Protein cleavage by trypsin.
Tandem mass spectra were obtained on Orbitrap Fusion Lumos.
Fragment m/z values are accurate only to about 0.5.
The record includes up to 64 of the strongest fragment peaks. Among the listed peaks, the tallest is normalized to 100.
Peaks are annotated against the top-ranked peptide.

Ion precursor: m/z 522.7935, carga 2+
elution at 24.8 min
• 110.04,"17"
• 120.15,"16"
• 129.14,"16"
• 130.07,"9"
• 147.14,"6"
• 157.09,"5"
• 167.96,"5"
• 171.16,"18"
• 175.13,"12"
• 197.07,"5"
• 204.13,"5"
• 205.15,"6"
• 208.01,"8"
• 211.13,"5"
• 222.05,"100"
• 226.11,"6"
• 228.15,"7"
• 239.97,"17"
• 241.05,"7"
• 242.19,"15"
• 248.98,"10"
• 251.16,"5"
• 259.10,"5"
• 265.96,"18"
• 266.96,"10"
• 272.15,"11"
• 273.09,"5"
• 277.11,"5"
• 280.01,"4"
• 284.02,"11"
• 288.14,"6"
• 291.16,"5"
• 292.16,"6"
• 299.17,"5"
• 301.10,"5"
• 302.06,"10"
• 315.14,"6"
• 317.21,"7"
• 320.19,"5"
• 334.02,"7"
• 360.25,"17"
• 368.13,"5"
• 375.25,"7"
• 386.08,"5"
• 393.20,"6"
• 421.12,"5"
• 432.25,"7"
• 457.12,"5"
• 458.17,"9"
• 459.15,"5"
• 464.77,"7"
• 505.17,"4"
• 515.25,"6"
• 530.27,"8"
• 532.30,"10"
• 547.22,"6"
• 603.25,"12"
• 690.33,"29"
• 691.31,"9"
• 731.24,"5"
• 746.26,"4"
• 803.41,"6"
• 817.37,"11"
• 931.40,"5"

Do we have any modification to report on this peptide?
No, nothing to report.

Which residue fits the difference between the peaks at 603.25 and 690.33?
A gap of 87.08 fits serine (S), residue mass 87.03.

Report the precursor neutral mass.
It comes to 1043.572 Da, via (m/z − 1.00728) × 2.

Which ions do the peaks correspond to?
- y1-H2O, 157.09
- b2, 171.16
- y1, 175.13
- b3, 242.19
- y3, 360.25
- y4-NH3, 458.17
- y5-NH3, 515.25
- y5, 532.30
- y6, 603.25
- y7, 690.33
- y7 isotope, 691.31
- y8, 803.41

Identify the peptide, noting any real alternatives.
LGALSAGDKGR (prob. 99%)